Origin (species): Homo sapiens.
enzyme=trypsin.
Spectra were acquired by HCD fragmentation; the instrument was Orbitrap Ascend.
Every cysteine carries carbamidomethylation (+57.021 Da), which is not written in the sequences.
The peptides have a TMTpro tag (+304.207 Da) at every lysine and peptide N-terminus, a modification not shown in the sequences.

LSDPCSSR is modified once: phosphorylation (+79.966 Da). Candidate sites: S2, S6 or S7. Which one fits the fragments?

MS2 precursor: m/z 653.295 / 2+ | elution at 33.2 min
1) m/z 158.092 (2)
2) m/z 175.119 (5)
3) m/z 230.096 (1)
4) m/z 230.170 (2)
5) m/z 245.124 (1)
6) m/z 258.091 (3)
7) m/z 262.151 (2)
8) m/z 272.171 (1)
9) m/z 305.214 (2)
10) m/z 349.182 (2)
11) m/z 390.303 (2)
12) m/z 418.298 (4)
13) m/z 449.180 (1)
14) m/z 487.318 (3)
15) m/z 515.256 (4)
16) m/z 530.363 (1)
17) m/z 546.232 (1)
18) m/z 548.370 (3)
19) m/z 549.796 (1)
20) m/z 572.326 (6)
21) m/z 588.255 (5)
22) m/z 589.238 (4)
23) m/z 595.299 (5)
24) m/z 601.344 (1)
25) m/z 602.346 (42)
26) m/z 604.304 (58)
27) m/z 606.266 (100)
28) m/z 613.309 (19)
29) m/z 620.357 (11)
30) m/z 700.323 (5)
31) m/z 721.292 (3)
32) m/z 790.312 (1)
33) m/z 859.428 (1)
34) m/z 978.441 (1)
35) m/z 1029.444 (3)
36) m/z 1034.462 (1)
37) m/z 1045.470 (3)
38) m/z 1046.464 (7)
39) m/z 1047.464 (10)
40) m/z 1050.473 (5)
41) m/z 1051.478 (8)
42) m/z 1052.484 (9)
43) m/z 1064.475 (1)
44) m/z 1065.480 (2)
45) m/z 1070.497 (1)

LS[Phospho]DPCSSR, with S2 as the site. What is seen for y5+ at 606.266, b3+ at 700.323 and y6+ at 721.292 fits S2 and does not fit S6. On the basis of y5+ at 606.266, b3+ at 700.323 and y6+ at 721.292, the site that fits is S2, not S7.

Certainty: near certain, 99%
Ions assigned:
y1-NH3+ 158.092
y1+ 175.119
int. PC-CO 230.096
y2-NH3+ 245.124
int. PC 258.091
y2+ 262.151
tag ion 305.214
y3+ 349.182
a1+ 390.303
b1+ 418.298
b2-H3PO4+ 487.318
y5-H2O+ 588.255
y5-NH3+ 589.238
b3-H3PO4+ 602.346
parent-H3PO4++ 604.304
y5+ 606.266
b3+ 700.323
y6+ 721.292
y7-H3PO4+ 790.312
b5-H3PO4+ 859.428